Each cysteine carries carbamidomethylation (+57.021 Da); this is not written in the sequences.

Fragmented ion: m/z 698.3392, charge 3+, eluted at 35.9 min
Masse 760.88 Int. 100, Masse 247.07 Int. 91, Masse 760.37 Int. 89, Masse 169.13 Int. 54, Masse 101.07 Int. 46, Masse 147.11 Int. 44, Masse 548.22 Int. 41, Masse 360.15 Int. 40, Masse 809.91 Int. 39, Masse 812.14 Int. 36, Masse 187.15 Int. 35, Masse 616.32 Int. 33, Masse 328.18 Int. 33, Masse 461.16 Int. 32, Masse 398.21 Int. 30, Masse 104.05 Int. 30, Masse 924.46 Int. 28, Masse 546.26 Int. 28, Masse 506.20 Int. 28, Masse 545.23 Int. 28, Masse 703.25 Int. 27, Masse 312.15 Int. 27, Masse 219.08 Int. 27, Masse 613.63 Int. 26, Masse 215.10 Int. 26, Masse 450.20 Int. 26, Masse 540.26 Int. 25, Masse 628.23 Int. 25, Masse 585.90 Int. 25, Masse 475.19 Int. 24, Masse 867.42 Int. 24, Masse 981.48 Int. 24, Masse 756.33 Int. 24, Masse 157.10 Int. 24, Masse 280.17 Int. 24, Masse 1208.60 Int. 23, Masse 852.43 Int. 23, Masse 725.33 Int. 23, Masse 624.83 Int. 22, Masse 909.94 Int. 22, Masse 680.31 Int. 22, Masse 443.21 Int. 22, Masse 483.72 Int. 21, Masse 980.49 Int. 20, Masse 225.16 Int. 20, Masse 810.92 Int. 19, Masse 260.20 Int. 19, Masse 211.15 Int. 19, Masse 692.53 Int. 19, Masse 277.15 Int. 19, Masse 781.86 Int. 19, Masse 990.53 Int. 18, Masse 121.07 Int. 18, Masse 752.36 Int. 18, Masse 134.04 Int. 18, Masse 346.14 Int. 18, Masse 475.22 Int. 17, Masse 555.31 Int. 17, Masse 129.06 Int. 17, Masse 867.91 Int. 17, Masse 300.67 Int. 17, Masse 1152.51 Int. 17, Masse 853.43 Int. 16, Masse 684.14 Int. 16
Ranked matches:
- MDIDVPDVEVQGPDWHLK [0.99]
Precursor mass error: +1.1 ppm
Annotation: 101.07 [Q immonium], 147.11 [y1], 219.08 [a2], 247.07 [b2], 260.20 [y2], 312.15 [DVP internal], 328.18 [IDV internal], 360.15 [b3], 398.21 [y6++], 443.21 [DIDV internal], 475.19 [b4], 540.26 [PDVEV internal], 616.32 [y16+++], 760.37 [y13++], 809.91 [y14++], 852.43 [y7], 867.42 [y15++], 980.49 [y8], 981.48 [y17++], 1208.60 [y10]

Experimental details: Sample origin: Homo sapiens. Experimental condition: strain: HepaRG; material: differentiated HepaRG cells. Protease used: trypsin. Measurements were performed with 6550 iFunnel Q-TOF LC/MS as the instrument.